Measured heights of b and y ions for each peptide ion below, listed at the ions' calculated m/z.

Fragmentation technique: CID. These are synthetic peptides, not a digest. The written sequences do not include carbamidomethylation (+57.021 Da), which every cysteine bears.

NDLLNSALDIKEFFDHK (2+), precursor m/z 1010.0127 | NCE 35
284.172 1 y2
343.161 12 b3
399.199 4 y3
456.245 4 b4
546.267 5 y4
570.288 4 b5
589.796 1 y9^2+
657.320 7 b6
693.336 24 y5
725.372 5 y12^2+
728.357 8 b7
782.394 9 y13^2+
822.378 28 y6
838.936 15 y14^2+
841.441 7 b8
868.430 3 b15^2+
895.478 62 y15^2+
936.960 42 b16^2+
950.473 27 y7
952.991 7 y16^2+
956.468 32 b9
1063.557 66 y8
1069.552 14 b10
1178.584 32 y9
1197.647 4 b11
1291.668 28 y10
1326.690 19 b12
1362.705 20 y11
1449.737 22 y12
1473.758 9 b13
1563.780 27 y13
1620.827 4 b14
1676.864 7 y14
1735.854 100 b15
1872.913 1 b16

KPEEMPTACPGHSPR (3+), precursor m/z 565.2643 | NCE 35
175.119 2 y1
226.155 9 b2
248.635 6 y4^2+
272.172 8 y2
277.146 2 y5^2+
325.672 36 y6^2+
355.198 2 b3
356.670 5 b6^2+
359.204 15 y3
405.687 21 y7^2+
407.194 7 b7^2+
441.206 5 y8^2+
442.713 11 b8^2+
484.240 5 b4
491.730 5 y9^2+
496.263 12 y4
522.728 59 b9^2+
540.256 12 y10^2+
553.284 45 y5
599.765 4 b11^2+
605.776 12 y11^2+
615.281 12 b5
650.337 100 y6
668.295 8 b12^2+
670.298 20 y12^2+
712.333 6 b6
734.819 31 y13^2+
760.337 5 b14^2+
783.345 79 y14^2+
810.368 9 y7
813.381 12 b7
881.405 4 y8
884.418 28 b8
982.452 5 y9
1044.449 18 b9
1079.505 4 y10

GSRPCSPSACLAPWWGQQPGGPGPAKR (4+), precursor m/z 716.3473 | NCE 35
415.185 1 b8^2+
450.703 3 b9^2+
530.719 5 b10^2+
540.279 23 y15^3+
563.958 8 y16^3+
575.310 4 y12^2+
587.261 13 b11^2+
622.779 50 b12^2+
625.378 2 y6
645.277 2 b6
654.997 6 y18^3+
668.349 3 y13^2+
671.306 1 b13^2+
678.676 2 y19^3+
707.686 14 y20^3+
740.037 6 y21^3+
761.389 2 y14^2+
764.345 2 b14^2+
769.048 1 y22^3+
809.916 100 y15^2+
829.362 3 b8
845.434 26 y16^2+
857.385 2 b15^2+
900.399 3 b9
901.976 12 y17^2+
981.991 9 y18^2+
1017.510 3 y19^2+
1173.514 1 b11
1244.551 3 b12
1245.066 2 b24^2+

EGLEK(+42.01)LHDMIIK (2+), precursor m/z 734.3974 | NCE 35
260.197 24 y2
300.155 13 b3
373.281 9 y3
425.227 3 b7^2+
429.198 6 b4
435.249 1 y7^2+
504.321 49 y4
520.302 18 y8^2+
548.261 7 b9^2+
584.823 23 y9^2+
599.304 10 b5
604.803 7 b10^2+
619.348 49 y5
641.365 24 y10^2+
661.345 6 b11^2+
669.876 53 y11^2+
712.388 17 b6
756.407 100 y6
849.446 26 b7
869.491 78 y7
964.473 38 b8
1039.597 45 y8
1095.514 20 b9
1168.639 15 y9
1208.598 59 b10
1321.682 63 b11
1338.745 2 y11

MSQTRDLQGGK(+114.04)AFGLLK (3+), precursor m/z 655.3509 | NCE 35
215.655 2 y4^2+
219.080 3 b2
260.197 13 y2
347.138 1 b3
360.161 5 b6^2+
373.281 7 y3
416.703 9 b7^2+
430.302 26 y4
445.777 28 y7^2+
448.186 5 b4
474.287 27 y8^2+
480.732 15 b8^2+
502.798 70 y9^2+
509.243 5 b9^2+
537.753 4 b10^2+
566.827 10 y10^2+
577.371 60 y5
604.287 12 b5
623.369 77 y11^2+
648.408 55 y6
680.883 5 y12^2+
694.341 9 b12^2+
719.314 61 b6
758.933 19 y13^2+
767.875 21 b13^2+
796.386 9 b14^2+
809.457 46 y14^2+
832.398 34 b7
852.928 21 b15^2+
873.487 35 y15^2+
890.546 22 y7
909.470 45 b16^2+
917.003 100 y16^2+
947.567 21 y8
960.457 62 b8
1004.589 73 y9
1017.478 14 b9
1074.500 9 b10
1132.647 5 y10

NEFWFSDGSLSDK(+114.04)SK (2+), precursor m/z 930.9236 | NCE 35
391.161 61 b3
439.733 1 y7^2+
468.243 2 y8^2+
476.283 27 y3
525.757 3 y9^2+
569.273 3 y10^2+
577.241 24 b4
591.310 17 y4
642.807 7 y11^2+
678.342 42 y5
724.309 26 b5
735.847 18 y12^2+
791.426 36 y6
809.381 70 y13^2+
811.341 16 b6
814.355 6 b13^2+
857.871 4 b14^2+
873.902 47 y14^2+
878.458 27 y7
935.479 14 y8
983.389 5 b8
1050.506 37 y9
1070.421 5 b9
1137.538 100 y10
1183.505 6 b10
1270.537 4 b11
1284.607 89 y11
1385.564 7 b12
1470.686 37 y12
1617.754 6 y13
1627.702 4 b13
1714.734 5 b14

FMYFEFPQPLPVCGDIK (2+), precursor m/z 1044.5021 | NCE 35
432.245 1 y4
442.180 3 b3
589.248 2 b4
592.276 5 y5
612.326 1 y11^2+
685.860 4 y12^2+
691.344 2 y6
718.291 8 b5
788.397 48 y7
823.916 1 y14^2+
865.359 24 b6
901.481 1 y8
905.448 7 y15^2+
962.412 2 b7
998.534 31 y9
1090.470 10 b8
1126.593 2 y10
1223.645 100 y11
1300.607 24 b10
1370.714 24 y12
1496.728 4 b12
1499.756 6 y13
1646.825 2 y14
1656.759 1 b13
1828.807 1 b15
1941.891 1 b16

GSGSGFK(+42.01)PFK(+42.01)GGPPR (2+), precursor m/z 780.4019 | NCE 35
369.224 4 y3
426.246 3 y4
483.267 14 y5
493.204 3 b6
534.303 3 y9^2+
607.838 2 y10^2+
636.348 3 y11^2+
644.820 41 b13^2+
653.373 4 y6
663.310 10 b7
679.864 2 y12^2+
708.375 3 y13^2+
800.441 1 y7
897.494 100 y8
907.431 2 b9
1067.600 15 y9
1077.536 7 b10
1134.558 2 b11
1191.579 5 b12
1214.668 2 y10
1271.690 1 y11

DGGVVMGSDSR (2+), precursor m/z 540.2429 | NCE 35
173.056 2 b2
230.077 17 b3
262.151 4 y2
329.146 43 b4
377.178 4 y3
425.708 2 y8^2+
428.214 31 b5
454.219 2 y9^2+
464.210 6 y4
482.729 2 y10^2+
521.231 43 y5
559.254 23 b6
616.276 4 b7
652.272 65 y6
703.308 3 b8
751.340 100 y7
818.335 5 b9
850.409 3 y8
905.367 1 b10

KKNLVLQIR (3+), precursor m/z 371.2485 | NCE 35
175.119 4 y1
208.634 2 y3^2+
242.666 3 b4^2+
257.197 3 b2
265.176 23 y4^2+
288.203 15 y2
292.200 41 b5^2+
314.711 2 y5^2+
348.742 10 b6^2+
412.771 3 b7^2+
416.262 42 y3
469.313 2 b8^2+
484.324 4 b4
492.322 7 y8^2+
529.346 100 y4
583.393 7 b5
628.414 2 y5